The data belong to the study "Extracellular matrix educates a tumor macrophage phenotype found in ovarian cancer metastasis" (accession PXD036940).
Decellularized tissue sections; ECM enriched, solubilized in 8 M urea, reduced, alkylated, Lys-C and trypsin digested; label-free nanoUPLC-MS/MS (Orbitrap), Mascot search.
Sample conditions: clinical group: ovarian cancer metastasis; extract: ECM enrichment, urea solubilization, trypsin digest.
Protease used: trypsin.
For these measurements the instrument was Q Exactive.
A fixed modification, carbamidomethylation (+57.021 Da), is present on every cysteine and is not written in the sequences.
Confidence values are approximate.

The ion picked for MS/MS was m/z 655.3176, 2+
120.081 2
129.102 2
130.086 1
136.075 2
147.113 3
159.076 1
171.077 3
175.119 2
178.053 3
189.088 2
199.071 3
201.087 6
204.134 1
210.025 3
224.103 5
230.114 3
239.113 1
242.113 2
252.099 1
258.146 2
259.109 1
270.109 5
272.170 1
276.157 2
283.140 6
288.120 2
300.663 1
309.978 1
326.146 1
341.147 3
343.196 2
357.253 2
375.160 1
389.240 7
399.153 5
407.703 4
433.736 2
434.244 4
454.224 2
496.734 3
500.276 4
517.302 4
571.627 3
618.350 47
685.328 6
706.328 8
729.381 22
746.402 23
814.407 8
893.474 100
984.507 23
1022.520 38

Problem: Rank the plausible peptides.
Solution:
* ESAEFQTQLEK: 99%

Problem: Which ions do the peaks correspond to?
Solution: y1 at 147.113, y2 at 276.157, y3 at 389.240, y4 at 517.302, y5 at 618.350, y6 at 746.402, y7 at 893.474, y8 at 1022.520, b3 at 288.120, y1-H2O at 129.102, y1-NH3 at 130.086, y2-H2O at 258.146, y4-NH3 at 500.276, y6-NH3 at 729.381, b2-H2O at 199.071, b3-H2O at 270.109, b4-H2O at 399.153, a2 at 189.088, int SA at 159.076, int AE at 201.087, int QT at 230.114, int TQL at 343.196, immonium F at 120.081